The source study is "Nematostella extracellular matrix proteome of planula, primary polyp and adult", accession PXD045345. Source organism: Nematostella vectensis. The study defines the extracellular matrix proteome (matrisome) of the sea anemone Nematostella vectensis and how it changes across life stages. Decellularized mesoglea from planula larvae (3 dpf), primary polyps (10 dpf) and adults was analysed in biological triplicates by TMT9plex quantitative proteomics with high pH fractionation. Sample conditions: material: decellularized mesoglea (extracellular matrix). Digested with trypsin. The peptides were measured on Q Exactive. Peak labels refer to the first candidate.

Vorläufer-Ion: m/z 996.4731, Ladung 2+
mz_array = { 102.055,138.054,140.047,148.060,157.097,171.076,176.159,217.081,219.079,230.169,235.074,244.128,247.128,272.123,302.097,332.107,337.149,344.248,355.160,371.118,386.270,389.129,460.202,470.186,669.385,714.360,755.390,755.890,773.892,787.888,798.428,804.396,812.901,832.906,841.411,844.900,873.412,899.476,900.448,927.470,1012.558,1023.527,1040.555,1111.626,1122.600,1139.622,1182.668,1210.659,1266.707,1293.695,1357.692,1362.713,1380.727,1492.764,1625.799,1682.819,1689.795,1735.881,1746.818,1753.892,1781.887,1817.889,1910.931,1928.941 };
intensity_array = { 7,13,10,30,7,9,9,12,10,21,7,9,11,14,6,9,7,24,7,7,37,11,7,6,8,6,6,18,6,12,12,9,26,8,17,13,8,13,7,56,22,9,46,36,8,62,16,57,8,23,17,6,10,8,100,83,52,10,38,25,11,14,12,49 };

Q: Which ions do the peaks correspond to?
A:
102.055  immonium E
148.060  y(1)
230.169  whole tag
247.128  y(2)
272.123  internal-DGV
302.097  internal-EDG
332.107  internal-SED
386.270  b(1)
389.129  internal-SEDG
669.385  b(4)
714.360  b(11)-NH3^2
798.428  b(5)
844.900  b(13)^2
873.412  b(14)^2
899.476  a(6)
927.470  b(6)
1012.558  a(7)
1023.527  b(7)-NH3
1040.555  b(7)
1111.626  a(8)
1122.600  b(8)-NH3
1139.622  b(8)
1182.668  a(9)
1210.659  b(9)
1293.695  b(10)-CH4SO
1357.692  b(10)
1380.727  b(11)-CH4SO

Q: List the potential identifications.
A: (+229.16)-RPGEEEIVAM(+15.99)SEDGVE
Confidence: very high
Other candidates: nothing close

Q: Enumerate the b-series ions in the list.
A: b1, b4, b5, b6, b7, b8, b9, b10, b13 and b14.

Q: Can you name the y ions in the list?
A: y1 and y2.

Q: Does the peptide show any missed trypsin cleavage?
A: No site was missed.